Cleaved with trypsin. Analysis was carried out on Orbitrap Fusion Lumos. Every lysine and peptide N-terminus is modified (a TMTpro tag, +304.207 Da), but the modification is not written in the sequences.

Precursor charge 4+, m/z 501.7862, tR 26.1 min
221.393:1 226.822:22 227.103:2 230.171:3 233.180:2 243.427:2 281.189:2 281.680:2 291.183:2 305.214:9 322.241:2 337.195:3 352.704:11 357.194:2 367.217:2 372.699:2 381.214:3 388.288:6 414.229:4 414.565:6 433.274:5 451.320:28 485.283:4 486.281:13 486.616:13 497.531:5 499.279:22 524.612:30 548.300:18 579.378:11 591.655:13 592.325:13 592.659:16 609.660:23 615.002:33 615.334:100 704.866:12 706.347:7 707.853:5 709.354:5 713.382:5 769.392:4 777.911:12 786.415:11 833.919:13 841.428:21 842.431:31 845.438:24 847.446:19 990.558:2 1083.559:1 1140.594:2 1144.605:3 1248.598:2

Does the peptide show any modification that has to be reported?
No, none.

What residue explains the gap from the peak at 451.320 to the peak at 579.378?
For a gap of 128.058, the match is glutamine (Q), with residue mass 128.059.

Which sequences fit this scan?
QDRGPRPEGQQK
Est. probability: 0.99

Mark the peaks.
451.320 -> y1 | 579.378 -> y2 | 990.558 -> y6 | 486.281 -> y10³⁺ | 433.274 -> b1 | 548.300 -> b2 | 352.704 -> b3²⁺ | 381.214 -> b4²⁺ | 414.229 -> b8³⁺ | 713.382 -> b10²⁺ | 281.680 -> y2-NH3²⁺ | 372.699 -> b4-NH3²⁺ | 499.279 -> b6-NH3²⁺ | 704.866 -> b10-NH3²⁺ | 497.531 -> precursor-NH3⁴⁺ | 305.214 -> tag ion | 414.565 -> b8³⁺ iso1 | 486.616 -> y10³⁺ iso1